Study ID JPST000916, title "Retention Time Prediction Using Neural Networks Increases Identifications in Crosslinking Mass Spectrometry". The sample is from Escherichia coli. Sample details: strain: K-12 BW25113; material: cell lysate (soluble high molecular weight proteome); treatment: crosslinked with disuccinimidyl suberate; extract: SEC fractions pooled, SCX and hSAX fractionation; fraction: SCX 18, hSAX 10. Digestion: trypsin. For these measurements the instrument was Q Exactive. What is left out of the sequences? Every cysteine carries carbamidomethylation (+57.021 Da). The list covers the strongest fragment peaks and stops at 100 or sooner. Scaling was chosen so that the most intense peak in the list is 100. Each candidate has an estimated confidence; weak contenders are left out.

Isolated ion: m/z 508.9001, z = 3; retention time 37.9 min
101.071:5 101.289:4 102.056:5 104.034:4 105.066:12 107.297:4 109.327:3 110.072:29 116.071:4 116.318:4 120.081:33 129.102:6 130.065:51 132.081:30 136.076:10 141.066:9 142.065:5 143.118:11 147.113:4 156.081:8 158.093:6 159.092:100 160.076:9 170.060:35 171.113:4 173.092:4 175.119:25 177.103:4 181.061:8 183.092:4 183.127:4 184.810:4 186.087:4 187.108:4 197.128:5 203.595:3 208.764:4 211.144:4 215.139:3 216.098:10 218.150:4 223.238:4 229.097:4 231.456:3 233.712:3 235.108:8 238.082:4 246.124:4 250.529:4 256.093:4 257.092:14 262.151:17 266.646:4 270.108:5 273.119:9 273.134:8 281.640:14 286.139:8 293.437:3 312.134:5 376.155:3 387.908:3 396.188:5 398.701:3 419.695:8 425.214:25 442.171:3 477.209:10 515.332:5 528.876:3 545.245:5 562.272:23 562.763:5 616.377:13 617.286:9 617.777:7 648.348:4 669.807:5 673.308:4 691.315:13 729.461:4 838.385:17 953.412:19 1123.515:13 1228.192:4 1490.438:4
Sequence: WSQGLDFEHYSR
Chance of being right: 99%
Competing matches: -
Monoisotopic mass: 1523.6793 Da | Matched intensity: 55% | From protein: Adenosylcobinamide-GDP ribazoletransferase (cobS, Q8X8U9) | Location: 21-32 | Residues the ladder does not order: S2-Q3, G4-L5
Fragment assignments:
* 175.119 = y1
* 262.151 = y2
* 425.214 = y3
* 562.272 = y4
* 281.640 = y4++
* 691.315 = y5
* 838.385 = y6
* 419.695 = y6++
* 953.412 = y7
* 477.209 = y7++
* 1123.515 = y9
* 669.807 = y11++
* 158.093 = y1-NH3
* 545.245 = y4-NH3
* 673.308 = y5-H2O
* 617.286 = y10-H2O++
* 617.777 = y10-NH3++
* 442.171 = b4-NH3
* 246.124 = a2
* 143.118 = GL-CO internal
* 171.113 = GL internal
* 186.087 = QG internal
* 216.098 = SQ internal
* 273.119 = SQG internal
* 286.139 = GLD internal
* 101.071 = immonium Q
* 102.056 = immonium E
* 110.072 = immonium H
* 120.081 = immonium F
* 136.076 = immonium Y
* 159.092 = immonium W